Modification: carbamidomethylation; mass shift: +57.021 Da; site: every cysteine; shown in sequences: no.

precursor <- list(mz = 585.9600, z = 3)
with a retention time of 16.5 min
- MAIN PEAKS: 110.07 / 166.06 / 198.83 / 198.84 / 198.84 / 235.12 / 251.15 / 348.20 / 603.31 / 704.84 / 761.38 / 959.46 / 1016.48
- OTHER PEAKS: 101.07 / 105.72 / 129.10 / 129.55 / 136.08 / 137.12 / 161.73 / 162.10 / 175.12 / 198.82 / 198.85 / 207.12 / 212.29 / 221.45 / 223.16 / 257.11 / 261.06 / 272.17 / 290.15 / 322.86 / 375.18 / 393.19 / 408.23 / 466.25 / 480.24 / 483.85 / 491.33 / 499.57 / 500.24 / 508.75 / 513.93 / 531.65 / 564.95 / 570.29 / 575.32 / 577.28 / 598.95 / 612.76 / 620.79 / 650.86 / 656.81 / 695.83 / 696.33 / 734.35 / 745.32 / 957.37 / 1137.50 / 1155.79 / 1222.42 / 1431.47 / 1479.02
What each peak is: y1 +R (175.12), y2 +P (272.17), y4 +GH (466.25), y5 +H (603.31), y6 +M (734.35), y8 +PQ (959.46), y8(2+) (480.24), y9 +G (1016.48), y9(2+) (508.75), y11(2+) +SH (620.79), y13(2+) +PA (704.84), y14(2+) +L (761.38), b2 +PH (235.12), b3 +L (348.20), b11(2+) (577.28), y9-NH3(2+) (500.24), y13-H2O(2+) (695.83), a2 (207.12), internal HL-CO (223.16), internal HL (251.15), internal PASH (393.19), Q immonium (101.07), H immonium (110.07), y13-H2O(2+)+i (696.33)
Peptide matches:
1. PHLPASHGPQMHGHPR: very high
Precursor mass error: +2.6 ppm
Matched intensity: 61%
Bonds covered: 10 of 15
From protein: Chromodomain-helicase-DNA-binding protein 2 (CHD2, O14647)
Location: 1606-1621
Neutral mass: 1754.858 Da

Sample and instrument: The sample derives from Homo sapiens. Conditions of this sample: strain: HEK293; material: cells; method: SILAC labelling; fraction: 02. The digest was prepared with trypsin. The method of fragmentation was HCD.